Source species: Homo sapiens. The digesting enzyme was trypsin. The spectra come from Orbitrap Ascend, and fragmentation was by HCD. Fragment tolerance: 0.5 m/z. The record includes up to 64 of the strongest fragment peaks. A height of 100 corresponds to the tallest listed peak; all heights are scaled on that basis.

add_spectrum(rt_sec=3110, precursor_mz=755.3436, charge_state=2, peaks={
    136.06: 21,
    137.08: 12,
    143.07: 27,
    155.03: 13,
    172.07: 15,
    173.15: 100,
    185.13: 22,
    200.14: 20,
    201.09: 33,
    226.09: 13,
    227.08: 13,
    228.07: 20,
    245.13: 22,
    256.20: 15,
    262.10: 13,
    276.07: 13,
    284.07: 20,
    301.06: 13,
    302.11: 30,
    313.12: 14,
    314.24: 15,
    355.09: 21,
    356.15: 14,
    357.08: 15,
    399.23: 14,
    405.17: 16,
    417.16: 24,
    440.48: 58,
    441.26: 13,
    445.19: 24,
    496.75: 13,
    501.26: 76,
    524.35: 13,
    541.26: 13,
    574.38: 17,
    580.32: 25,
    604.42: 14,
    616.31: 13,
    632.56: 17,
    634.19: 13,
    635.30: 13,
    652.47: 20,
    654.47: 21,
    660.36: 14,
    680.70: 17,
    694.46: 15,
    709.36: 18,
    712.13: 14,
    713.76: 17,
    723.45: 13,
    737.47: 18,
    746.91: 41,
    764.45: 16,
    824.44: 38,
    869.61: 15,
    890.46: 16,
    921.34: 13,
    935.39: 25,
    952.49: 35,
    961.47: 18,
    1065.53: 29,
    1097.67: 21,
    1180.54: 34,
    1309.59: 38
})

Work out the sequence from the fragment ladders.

Precursor at m/z 755.3436 and 2+, hence neutral mass 1508.673 Da.

From the C-terminus, the y series, with water plus one proton (19.018) as its origin:
y? 155.03: +136.01 = unidentified residues
y? 417.16: +262.13 = perhaps D + F, or D + M(+15.99), or M + M, or V + Y (order unknown)
y? 580.32: +163.16 = Y
y? 709.36: +129.04 = E
y? 824.44: +115.08 = D
y? 952.49: +128.05 = K/Q
y? 1065.53: +113.04 = L/I
y? 1180.54: +115.01 = D
y? 1309.59: +129.05 = E
Beyond the last y ion, up to the whole peptide (MH+): 200.09 = perhaps A + E, or L/I + S, or T + V (order unknown)

From a start of one proton (1.007), the b ions read from the N-terminal end:
b2 201.09: +200.08 = perhaps A + E, or L/I + S, or T + V (order unknown)
b4 445.19: +244.10 = perhaps D + E, or F + P, or L/I + M, or M(+15.99) + P (order unknown)

Together the steps give {200.08}EDL(K/Q)DEY{262.13}{136.01}, with each open stretch written as its mass. Mass does not tell L from I, so L stands for either.

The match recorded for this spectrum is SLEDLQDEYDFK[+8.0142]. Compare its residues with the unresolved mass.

200.08: SL, 200.116 by calculation
262.13: DF, 262.095 by calculation
136.01: K[+8.0142], 136.109 by calculation
Peptide mass: 1508.676 Da (calculated).

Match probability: 0.99
Annotation:
immonium Y: 136.06
y1: 155.03
a2: 173.15
b2: 201.09
a3 or y2: 302.11
y3-H2O: 399.23
y3: 417.16
b4: 445.19
y4: 580.32
y5: 709.36
y11²⁺: 712.13
y6: 824.44
y7-NH3: 935.39
y7: 952.49
y8: 1065.53
y9: 1180.54
y10: 1309.59